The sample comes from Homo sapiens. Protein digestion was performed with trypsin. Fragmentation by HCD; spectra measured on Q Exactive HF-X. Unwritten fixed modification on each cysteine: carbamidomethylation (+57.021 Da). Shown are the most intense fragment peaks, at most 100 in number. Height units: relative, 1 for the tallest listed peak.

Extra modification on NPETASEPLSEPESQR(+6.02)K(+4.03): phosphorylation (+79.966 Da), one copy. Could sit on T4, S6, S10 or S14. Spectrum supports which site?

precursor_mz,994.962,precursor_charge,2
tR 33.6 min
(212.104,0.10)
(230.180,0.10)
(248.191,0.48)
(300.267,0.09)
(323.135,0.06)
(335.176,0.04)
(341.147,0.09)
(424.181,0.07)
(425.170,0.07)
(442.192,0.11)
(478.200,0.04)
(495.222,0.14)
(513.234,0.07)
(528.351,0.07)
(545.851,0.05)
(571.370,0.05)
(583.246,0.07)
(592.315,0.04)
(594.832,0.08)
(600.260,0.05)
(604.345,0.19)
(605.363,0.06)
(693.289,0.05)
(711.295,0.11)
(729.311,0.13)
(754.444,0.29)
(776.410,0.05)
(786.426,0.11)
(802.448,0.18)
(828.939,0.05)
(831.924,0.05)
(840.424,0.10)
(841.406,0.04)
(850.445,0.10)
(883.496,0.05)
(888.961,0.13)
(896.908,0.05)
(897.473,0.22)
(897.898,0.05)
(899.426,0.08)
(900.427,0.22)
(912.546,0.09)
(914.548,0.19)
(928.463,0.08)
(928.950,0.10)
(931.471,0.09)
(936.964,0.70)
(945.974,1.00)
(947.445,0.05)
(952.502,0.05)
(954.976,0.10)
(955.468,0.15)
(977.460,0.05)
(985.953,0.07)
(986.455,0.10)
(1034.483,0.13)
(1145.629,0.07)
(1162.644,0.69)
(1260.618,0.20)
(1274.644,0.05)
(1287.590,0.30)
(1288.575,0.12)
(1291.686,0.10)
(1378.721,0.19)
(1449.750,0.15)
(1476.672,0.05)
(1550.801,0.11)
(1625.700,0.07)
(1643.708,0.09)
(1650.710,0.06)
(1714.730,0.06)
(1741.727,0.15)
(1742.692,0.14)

S10 is the site: NPETASEPLS(+79.97)EPESQR(+6.02)K(+4.03). A fit to b6 at 600.260, b7 at 729.311 and y10 at 1260.618 is obtained with S10 and not with S6. Checked against y4 at 528.351, y6 at 754.444 and y7 at 883.496: S10 fits, no fit for S14. The ion evidence from b4 at 442.192, b7 at 729.311 and y10 at 1260.618 matches a modified S10 and not a modification on T4.

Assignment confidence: 99%
Peak identities: b2 212.104; b3-H2O 323.135; b3 341.147; b4-H2O 424.181; b4-NH3 425.170; b4 442.192; b5-H2O 495.222; b5 513.234; y4 528.351; b6-NH3 583.246; b6 600.260; b7-H2O 711.295; b7 729.311; y6 754.444; y15-H3PO4++ 840.424; y7 883.496; y16-H3PO4++ 888.961; y16-H2O++ 928.950; precursor-H3PO4++ 945.974; y8-H3PO4 952.502; precursor-H2O++ 985.953; precursor-NH3++ 986.455; y10-H3PO4 1162.644; y10 1260.618; y11-H3PO4 1291.686; y12-H3PO4 1378.721; y13-H3PO4 1449.750; y12 1476.672; y14-H3PO4 1550.801